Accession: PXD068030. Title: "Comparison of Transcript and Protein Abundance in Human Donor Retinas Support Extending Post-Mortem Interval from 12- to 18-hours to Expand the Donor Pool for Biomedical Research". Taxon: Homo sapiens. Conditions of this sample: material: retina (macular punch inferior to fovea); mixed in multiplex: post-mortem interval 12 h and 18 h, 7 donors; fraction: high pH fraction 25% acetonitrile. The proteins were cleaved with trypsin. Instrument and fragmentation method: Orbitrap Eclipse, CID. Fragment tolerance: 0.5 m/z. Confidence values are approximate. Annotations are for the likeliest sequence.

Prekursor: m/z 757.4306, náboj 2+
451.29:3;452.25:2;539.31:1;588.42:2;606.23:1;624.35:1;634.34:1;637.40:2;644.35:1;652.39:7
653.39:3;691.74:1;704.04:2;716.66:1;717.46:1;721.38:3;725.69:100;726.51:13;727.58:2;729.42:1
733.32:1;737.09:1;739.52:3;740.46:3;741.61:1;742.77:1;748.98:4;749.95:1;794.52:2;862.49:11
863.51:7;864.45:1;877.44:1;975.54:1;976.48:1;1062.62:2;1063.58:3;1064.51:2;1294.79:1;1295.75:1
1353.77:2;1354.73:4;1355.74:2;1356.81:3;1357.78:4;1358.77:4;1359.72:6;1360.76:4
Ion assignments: {"y1 +K[TMTpro]": 451.29, "y3 +GE": 637.40, "y5 +PQ": 862.49, "b1 +[TMTpro]-M[Oxidation]": 452.25, "b3 +SL": 652.39, "b5 +PQ": 877.44, "b7 +GE": 1063.58, "a4": 721.38, "b3 isotope": 653.39, "y5 isotope": 863.51, "b7 isotope": 1064.51}
Shortlist:
1. [TMTpro]-M[Oxidation]SLPQGEK[TMTpro]: 90%
Share of listed intensity explained: 19% | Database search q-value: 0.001 | Protein match: Glutamine synthetase (GLUL, P15104) | Location: 18-25 | Measured neutral mass: 1512.847 Da